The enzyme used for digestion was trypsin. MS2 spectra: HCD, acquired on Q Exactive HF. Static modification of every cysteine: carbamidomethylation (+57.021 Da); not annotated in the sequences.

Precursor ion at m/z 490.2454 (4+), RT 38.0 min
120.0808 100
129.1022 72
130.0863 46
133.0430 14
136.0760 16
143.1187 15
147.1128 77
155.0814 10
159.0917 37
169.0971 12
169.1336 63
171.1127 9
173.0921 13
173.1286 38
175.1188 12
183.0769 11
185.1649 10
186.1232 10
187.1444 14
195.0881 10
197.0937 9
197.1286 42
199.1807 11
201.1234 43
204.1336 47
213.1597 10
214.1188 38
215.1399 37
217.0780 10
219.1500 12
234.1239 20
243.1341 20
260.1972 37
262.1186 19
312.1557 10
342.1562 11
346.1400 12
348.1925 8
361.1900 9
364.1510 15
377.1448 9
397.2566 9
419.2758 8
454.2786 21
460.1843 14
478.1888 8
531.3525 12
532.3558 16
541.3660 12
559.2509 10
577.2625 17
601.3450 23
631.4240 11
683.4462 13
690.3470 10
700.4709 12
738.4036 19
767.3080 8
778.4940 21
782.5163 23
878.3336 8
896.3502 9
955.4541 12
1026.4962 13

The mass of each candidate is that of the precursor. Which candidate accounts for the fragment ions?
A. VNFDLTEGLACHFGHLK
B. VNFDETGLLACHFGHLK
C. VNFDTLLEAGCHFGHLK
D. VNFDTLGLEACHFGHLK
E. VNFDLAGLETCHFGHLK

Which one? C, VNFDTLLEAGCHFGHLK.

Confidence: 99%
Peak labels:
- 147.11: y1
- 260.20: y2
- 397.26: y3
- 454.28: y4
- 601.35: y5
- 201.12: y5^3+
- 738.40: y6
- 955.45: y8
- 1026.50: y9
- 214.12: b2
- 361.19: b3
- 577.26: b5
- 690.35: b6
- 129.10: y1-H2O
- 130.09: y1-NH3
- 197.09: b2-NH3
- 559.25: b5-H2O
- 186.12: a2
- 342.16: internal-HFG
- 346.14: internal-FDT-H2O
- 364.15: internal-FDT
- 377.14: internal-NFD
- 120.08: Imm-F
- 133.04: Imm-C(cam)